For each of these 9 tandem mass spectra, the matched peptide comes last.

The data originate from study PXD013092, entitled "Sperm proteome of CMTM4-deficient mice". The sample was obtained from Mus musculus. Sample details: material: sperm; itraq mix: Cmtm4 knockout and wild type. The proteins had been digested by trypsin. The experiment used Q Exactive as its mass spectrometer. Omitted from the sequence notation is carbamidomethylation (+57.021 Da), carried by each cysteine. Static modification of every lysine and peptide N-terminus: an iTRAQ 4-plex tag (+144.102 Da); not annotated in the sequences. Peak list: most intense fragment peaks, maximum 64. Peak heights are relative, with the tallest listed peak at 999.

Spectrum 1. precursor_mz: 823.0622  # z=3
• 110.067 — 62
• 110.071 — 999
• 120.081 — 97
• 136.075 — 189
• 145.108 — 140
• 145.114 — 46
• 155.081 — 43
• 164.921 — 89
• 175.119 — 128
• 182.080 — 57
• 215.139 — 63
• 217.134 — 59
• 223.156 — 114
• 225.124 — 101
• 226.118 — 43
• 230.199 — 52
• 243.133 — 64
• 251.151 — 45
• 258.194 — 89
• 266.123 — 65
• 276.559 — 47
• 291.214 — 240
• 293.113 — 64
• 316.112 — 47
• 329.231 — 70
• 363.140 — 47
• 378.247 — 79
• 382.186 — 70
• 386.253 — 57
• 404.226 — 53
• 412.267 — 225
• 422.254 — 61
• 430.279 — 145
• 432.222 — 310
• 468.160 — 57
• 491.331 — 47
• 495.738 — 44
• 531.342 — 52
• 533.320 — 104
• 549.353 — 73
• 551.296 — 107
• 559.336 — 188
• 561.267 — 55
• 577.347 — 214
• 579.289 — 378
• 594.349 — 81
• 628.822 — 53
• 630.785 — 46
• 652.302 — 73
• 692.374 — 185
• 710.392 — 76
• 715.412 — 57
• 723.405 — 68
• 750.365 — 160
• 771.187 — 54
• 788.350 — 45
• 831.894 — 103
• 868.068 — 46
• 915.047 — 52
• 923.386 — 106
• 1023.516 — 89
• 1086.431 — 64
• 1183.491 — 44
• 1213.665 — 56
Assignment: LATFPTTENHQDYPFHIEY (very strong, 99%)
Molecular formula: C112[13C]3H159N26[15N]O34
Peaks accounted for: 110.07 is H immonium | 412.27 is b3-H2O | 577.35 is b4 | 136.08 is Y immonium | 559.34 is b4-H2O | 750.37 is b12^2 | 430.28 is b3 | 145.11 is whole tag | 223.16 is HI-CO internal | 831.89 is b13^2 | 225.12 is IE-H2O internal | 120.08 is F immonium | 258.19 is b1 | 549.35 is a4 | 329.23 is b2 | 382.19 is PFH internal | 266.12 is HQ internal | 243.13 is IE internal | 293.11 is y2-H2O | 215.14 is IE-CO internal | 182.08 is y1 | 561.27 is y4 | 628.82 is b10^2 | 230.20 is a1 | 251.15 is HI internal

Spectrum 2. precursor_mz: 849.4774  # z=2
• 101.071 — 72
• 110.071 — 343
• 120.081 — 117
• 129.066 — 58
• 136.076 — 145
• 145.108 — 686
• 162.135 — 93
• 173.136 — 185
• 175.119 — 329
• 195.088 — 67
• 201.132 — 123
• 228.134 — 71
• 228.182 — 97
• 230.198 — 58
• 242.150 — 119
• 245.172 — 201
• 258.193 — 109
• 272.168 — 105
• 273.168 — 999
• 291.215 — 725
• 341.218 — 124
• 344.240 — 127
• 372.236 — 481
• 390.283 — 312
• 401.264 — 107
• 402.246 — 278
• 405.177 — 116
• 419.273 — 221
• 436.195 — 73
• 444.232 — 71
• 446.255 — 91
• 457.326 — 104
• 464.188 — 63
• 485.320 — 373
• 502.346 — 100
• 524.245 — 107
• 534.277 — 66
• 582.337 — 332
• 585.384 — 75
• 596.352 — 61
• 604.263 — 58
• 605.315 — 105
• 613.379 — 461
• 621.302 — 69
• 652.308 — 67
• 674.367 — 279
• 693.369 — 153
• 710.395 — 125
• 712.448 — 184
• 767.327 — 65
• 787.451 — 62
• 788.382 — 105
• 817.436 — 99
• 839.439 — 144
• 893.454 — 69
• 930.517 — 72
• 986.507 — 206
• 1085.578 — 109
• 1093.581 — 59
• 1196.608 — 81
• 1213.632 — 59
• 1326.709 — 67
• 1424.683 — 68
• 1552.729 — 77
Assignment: QVLQVFEQYQK (very strong, 99%)
Molecular formula: C73[13C]6H124N18[15N]2O21; Protein match: Sperm-associated antigen 6 (Spag6, Q9JLI7)
Peaks accounted for: 273.17 is b1 | 291.22 is y1 | 145.11 is whole tag | 372.24 is b2 | 613.38 is b4 | 485.32 is b3 | 582.34 is y3 | 402.25 is y2-NH3 | 419.27 is y2 | 986.51 is y6 | 245.17 is a1 | 712.45 is b5 | 693.37 is y4-NH3 | 136.08 is Y immonium | 839.44 is y5 | 344.24 is a2 | 710.40 is y4 | 341.22 is VLQ internal | 242.15 is LQ internal | 120.08 is F immonium | 405.18 is FEQ internal | 1085.58 is y7 | 401.26 is y2-H2O | 457.33 is a3 | 1196.61 is y8-NH3 | 585.38 is a4 | 101.07 is Q immonium | 228.13 is QV internal | 1326.71 is y9 | 596.35 is b4-NH3 | 1213.63 is y8

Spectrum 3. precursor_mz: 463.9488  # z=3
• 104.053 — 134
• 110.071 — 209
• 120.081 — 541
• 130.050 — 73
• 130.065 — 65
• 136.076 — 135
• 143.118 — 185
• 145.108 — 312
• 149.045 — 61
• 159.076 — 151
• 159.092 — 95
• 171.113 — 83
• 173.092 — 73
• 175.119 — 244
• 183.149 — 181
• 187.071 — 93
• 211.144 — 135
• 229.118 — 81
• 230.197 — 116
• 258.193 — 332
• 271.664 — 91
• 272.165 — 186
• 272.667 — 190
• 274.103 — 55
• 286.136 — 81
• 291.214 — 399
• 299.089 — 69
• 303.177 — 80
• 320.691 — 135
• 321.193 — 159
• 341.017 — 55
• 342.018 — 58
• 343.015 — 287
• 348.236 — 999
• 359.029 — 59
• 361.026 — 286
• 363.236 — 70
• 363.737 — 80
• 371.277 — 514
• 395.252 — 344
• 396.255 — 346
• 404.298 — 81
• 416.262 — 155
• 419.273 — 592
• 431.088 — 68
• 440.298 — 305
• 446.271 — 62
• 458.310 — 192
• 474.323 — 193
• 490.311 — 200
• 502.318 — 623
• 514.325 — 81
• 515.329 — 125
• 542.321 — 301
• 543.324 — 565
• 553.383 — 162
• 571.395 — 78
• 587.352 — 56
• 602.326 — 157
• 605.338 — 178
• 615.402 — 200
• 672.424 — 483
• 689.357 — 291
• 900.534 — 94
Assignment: ILMLGLDAAGK (very strong, 99%)
Molecular formula: C57[13C]6H112N14[15N]2O16S; Protein match: ADP-ribosylation factor 6 (Arf6, P62331)
Peaks accounted for: 348.24 is y2 | 502.32 is b3 | 419.27 is y3 | 371.28 is b2 | 672.42 is b5 | 291.21 is y1 | 258.19 is b1 | 145.11 is whole tag | 615.40 is b4 | 490.31 is y4 | 474.32 is a3 | 605.34 is y5 | 104.05 is M immonium | 230.20 is a1 | 900.53 is b7

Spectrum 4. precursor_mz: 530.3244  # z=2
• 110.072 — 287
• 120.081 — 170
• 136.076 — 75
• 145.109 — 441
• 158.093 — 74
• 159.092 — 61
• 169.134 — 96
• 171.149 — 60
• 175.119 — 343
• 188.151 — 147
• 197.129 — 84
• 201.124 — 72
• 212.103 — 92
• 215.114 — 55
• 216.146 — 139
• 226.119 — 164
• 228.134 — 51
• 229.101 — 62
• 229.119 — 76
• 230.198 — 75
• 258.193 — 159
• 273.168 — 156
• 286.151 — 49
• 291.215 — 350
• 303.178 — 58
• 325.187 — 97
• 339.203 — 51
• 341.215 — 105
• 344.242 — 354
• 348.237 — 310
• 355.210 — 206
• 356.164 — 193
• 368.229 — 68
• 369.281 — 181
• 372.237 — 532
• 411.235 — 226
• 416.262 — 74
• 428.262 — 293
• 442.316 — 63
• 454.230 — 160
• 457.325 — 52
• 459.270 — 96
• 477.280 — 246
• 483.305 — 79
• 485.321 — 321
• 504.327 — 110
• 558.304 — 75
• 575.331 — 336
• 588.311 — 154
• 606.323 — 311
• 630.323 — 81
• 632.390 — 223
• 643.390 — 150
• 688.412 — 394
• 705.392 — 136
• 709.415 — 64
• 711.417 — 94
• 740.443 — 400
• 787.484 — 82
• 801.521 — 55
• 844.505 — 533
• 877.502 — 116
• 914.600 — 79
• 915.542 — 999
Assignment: AGVIFPVGR (very strong, 99%)
Molecular formula: C47[13C]3H82N13[15N]O11
Peaks accounted for: 844.51 is y8 | 372.24 is b3 | 145.11 is whole tag | 688.41 is y6 | 344.24 is a3 | 175.12 is y1 | 575.33 is y5 | 485.32 is b4 | 428.26 is y4 | 411.24 is y4-NH3 | 632.39 is b5 | 120.08 is F immonium | 273.17 is b2 | 188.15 is a1 | 216.15 is b1 | 787.48 is y7 | 558.30 is y5-NH3 | 158.09 is y1-NH3 | 215.11 is y2-NH3 | 457.33 is a4

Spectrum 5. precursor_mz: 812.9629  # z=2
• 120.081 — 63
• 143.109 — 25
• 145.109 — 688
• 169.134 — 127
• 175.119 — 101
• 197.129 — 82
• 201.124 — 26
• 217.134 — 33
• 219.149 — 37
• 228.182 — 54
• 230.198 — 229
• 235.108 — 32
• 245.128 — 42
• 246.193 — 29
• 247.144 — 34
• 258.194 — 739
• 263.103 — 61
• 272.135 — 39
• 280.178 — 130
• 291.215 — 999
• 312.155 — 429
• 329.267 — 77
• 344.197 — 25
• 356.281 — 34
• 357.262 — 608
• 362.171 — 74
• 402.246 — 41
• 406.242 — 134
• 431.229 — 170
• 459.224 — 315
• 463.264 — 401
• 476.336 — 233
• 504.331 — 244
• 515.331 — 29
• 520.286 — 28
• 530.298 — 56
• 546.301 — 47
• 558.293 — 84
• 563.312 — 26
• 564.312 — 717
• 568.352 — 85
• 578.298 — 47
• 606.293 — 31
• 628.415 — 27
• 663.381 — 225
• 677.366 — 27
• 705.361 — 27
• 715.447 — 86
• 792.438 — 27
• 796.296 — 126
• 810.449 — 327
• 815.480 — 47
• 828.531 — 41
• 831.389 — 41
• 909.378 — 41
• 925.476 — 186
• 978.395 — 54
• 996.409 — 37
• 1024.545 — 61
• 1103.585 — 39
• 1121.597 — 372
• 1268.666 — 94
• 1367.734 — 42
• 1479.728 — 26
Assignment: IVFPVDFVTGDK (very strong, 99%)
Molecular formula: C72[13C]6H121N15[15N]2O20; Protein match: Phosphoglycerate kinase 2 (Pgk2, P09041)
Peaks accounted for: 291.22 is y1 | 258.19 is b1 | 564.31 is y4 | 145.11 is whole tag | 357.26 is b2 | 312.16 is PVD internal | 463.26 is y3 | 1121.60 is y9 | 810.45 is y6 | 459.22 is FPVD internal | 504.33 is b3 | 476.34 is a3 | 230.20 is a1 | 663.38 is y5 | 925.48 is y7 | 406.24 is y2 | 169.13 is PV-CO internal | 1268.67 is y10 | 558.29 is PVDFV internal | 197.13 is PV internal | 329.27 is a2 | 362.17 is VDF internal | 120.08 is F immonium | 263.10 is DF internal | 1024.55 is y8 | 815.48 is b6 | 546.30 is y4-H2O | 1367.73 is y11 | 245.13 is FP internal | 1103.59 is y9-H2O | 219.15 is VF-CO internal | 247.14 is VF internal | 217.13 is FP-CO internal | 235.11 is DF-CO internal | 792.44 is y6-H2O | 201.12 is VT internal | 344.20 is VFP internal

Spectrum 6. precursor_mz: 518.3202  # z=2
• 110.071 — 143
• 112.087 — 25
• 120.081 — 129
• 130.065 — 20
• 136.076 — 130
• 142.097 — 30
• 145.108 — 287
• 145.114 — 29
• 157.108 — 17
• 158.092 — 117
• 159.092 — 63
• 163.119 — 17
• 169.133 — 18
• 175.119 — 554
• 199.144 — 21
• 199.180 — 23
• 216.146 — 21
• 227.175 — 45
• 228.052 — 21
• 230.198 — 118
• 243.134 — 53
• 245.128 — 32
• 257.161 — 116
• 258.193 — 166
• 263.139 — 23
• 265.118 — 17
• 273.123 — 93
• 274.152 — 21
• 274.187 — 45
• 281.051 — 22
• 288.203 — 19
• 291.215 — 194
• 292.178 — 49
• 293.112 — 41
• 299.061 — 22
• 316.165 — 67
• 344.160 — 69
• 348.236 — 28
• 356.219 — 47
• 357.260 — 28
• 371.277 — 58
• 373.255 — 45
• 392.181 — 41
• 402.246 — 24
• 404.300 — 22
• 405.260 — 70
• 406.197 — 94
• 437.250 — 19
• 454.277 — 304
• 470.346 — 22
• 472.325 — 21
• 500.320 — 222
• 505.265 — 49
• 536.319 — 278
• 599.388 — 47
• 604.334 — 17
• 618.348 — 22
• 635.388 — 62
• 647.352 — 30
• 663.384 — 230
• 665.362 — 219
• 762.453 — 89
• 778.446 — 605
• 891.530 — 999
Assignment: LLEYVVR (very strong, 99%)
Molecular formula: C46[13C]3H82N11[15N]O12; Protein match: Bcl-2-like protein 15 (Bcl2l15, Q08ED0)
Peaks accounted for: 778.45 is y6 | 175.12 is y1 | 145.11 is whole tag | 536.32 is y4 | 663.38 is b4 | 500.32 is b3 | 665.36 is y5 | 258.19 is b1 | 136.08 is Y immonium | 230.20 is a1 | 158.09 is y1-NH3 | 257.16 is y2-NH3 | 406.20 is LEY internal | 762.45 is b5 | 635.39 is a4 | 371.28 is b2 | 243.13 is LE internal | 505.27 is LEYV internal | 274.19 is y2 | 373.26 is y3 | 293.11 is EY internal | 392.18 is EYV internal | 647.35 is y5-H2O | 112.09 is R-NH3 immonium | 263.14 is YV internal | 199.14 is VV internal | 472.33 is a3 | 265.12 is EY-CO internal | 157.11 is y1-H2O

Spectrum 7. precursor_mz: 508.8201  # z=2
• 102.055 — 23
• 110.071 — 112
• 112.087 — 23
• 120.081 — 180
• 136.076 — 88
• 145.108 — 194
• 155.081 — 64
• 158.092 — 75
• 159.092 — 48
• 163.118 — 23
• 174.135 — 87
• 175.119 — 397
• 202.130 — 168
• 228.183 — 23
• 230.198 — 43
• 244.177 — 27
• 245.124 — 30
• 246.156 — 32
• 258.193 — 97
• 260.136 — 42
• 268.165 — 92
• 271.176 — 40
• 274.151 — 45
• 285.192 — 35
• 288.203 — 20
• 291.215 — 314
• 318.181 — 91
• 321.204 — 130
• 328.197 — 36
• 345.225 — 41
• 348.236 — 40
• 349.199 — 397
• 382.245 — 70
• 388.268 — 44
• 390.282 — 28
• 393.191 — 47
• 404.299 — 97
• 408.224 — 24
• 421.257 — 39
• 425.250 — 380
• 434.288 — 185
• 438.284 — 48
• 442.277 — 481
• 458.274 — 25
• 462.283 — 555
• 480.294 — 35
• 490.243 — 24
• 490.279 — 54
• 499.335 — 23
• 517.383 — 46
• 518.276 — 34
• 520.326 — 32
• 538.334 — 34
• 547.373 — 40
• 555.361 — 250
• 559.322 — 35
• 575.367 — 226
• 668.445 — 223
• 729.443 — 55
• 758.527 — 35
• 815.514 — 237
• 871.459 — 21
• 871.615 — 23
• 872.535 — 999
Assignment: GFIIPGLR (very strong, 99%)
Molecular formula: C46[13C]3H81N12[15N]O10; Protein match: Pyruvate dehydrogenase E1 component subunit alpha, testis-specific form, mitochondrial (Pdha2, P35487)
Peaks accounted for: 462.28 is b3 | 442.28 is y4 | 175.12 is y1 | 349.20 is b2 | 425.25 is y4-NH3 | 555.36 is y5 | 815.51 is y7 | 575.37 is b4 | 668.45 is y6 | 145.11 is whole tag | 434.29 is a3 | 120.08 is F immonium | 202.13 is b1 | 321.20 is a2 | 268.17 is IPG internal | 174.14 is a1 | 158.09 is y1-NH3 | 155.08 is PG internal | 729.44 is b6 | 345.23 is y3 | 547.37 is a4 | 271.18 is y2-NH3 | 328.20 is y3-NH3 | 538.33 is y5-NH3 | 112.09 is R-NH3 immonium | 288.20 is y2

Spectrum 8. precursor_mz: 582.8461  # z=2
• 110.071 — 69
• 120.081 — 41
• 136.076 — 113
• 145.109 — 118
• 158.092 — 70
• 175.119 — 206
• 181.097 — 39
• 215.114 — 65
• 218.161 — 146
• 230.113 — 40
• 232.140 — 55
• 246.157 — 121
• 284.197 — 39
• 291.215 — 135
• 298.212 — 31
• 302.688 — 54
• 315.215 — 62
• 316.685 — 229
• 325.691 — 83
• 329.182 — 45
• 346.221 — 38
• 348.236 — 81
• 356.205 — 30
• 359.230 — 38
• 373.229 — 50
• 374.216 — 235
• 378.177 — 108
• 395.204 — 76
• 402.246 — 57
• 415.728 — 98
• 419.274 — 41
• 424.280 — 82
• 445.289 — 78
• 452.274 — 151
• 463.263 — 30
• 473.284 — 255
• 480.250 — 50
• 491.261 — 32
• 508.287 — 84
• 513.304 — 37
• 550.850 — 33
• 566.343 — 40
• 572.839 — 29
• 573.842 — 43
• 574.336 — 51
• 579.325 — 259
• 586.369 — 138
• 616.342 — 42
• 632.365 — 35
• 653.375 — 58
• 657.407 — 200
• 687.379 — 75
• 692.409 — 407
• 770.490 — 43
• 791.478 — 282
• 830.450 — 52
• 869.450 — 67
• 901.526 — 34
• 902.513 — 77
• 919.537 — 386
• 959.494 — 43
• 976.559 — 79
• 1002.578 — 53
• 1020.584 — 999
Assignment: TQVLALYGR (very strong, 99%)
Molecular formula: C50[13C]3H89N14[15N]O14; Protein match: Epididymal-specific lipocalin-9 (Lcn9, Q9D267)
Peaks accounted for: 692.41 is y6 | 919.54 is y8 | 791.48 is y7 | 579.33 is y5 | 473.28 is b3 | 374.22 is b2 | 175.12 is y1 | 657.41 is b5 | 218.16 is a1 | 586.37 is b4 | 246.16 is b1 | 145.11 is whole tag | 136.08 is Y immonium | 378.18 is y3-NH3 | 508.29 is y4 | 445.29 is a3 | 902.51 is y8-NH3 | 395.20 is y3 | 158.09 is y1-NH3 | 215.11 is y2-NH3 | 232.14 is y2 | 574.34 is prec-NH3^2 | 770.49 is b6 | 573.84 is prec-H2O^2 | 284.20 is VLA internal | 346.22 is a2 | 491.26 is y4-NH3 | 298.21 is LAL internal | 356.21 is b2-H2O

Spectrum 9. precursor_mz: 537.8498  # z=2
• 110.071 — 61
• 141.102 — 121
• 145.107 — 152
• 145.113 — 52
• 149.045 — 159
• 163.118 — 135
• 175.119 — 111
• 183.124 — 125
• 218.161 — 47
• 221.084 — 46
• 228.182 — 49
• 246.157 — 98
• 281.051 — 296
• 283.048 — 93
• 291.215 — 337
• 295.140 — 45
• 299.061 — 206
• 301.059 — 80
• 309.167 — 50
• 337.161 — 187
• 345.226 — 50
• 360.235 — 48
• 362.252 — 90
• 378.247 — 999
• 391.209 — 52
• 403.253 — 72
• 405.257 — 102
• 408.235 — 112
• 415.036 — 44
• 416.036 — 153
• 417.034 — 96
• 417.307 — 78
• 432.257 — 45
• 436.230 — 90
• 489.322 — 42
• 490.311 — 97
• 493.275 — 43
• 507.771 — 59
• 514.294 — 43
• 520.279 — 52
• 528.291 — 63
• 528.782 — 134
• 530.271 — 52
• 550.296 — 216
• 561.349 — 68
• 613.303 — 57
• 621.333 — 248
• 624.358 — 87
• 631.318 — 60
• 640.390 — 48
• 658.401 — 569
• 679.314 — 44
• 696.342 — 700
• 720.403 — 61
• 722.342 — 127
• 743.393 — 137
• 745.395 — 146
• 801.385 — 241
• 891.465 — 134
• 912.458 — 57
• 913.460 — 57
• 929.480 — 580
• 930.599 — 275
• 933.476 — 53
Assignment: KPAGAAK (strong, 90%)
Molecular formula: C40[13C]9H87N12[15N]3O11
Peaks accounted for: 658.40 is y6 | 291.22 is y1 | 490.31 is y4 | 362.25 is y2 | 417.31 is b1 | 561.35 is y5 | 345.23 is y2-NH3